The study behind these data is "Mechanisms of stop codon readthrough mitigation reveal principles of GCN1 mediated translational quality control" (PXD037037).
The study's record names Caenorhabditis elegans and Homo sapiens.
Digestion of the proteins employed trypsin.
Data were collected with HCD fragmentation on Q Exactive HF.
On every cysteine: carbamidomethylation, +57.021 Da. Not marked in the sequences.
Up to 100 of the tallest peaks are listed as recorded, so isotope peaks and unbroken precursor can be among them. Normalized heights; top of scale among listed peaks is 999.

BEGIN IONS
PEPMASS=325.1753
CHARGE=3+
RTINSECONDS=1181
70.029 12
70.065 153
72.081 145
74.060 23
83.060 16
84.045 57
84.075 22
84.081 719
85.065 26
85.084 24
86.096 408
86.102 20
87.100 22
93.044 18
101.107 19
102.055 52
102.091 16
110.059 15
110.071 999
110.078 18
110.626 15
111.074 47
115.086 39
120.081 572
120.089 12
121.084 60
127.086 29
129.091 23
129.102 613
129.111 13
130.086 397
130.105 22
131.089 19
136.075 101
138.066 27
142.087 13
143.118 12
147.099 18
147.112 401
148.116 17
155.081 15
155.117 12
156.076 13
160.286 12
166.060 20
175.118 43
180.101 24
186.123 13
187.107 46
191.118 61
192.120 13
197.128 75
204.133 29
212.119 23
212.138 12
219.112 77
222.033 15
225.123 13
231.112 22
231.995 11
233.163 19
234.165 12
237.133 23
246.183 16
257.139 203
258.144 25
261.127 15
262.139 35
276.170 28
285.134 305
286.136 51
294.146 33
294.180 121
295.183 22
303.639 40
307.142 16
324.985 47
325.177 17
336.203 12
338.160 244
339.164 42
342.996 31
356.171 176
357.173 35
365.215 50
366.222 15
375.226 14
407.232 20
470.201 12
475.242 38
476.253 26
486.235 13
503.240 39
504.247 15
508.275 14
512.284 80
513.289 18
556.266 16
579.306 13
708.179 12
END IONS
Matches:
- KFFQEFK: 75%
Precursor neutral mass: 972.504 Da
Fragment ions:
74.060 y1^2+
84.045 imm. E-18
84.081 imm. K-17
85.084 imm. K-17 iso1
101.107 a1
102.055 imm. E
120.081 imm. F
121.084 imm. F iso1
129.102 y1-18
130.086 y1-17
130.105 y1-18 iso1
131.089 y1-17 iso1
147.112 y1
148.116 y1 iso1
276.170 b2
294.180 y2
295.183 y2 iso1
325.177 prec^3+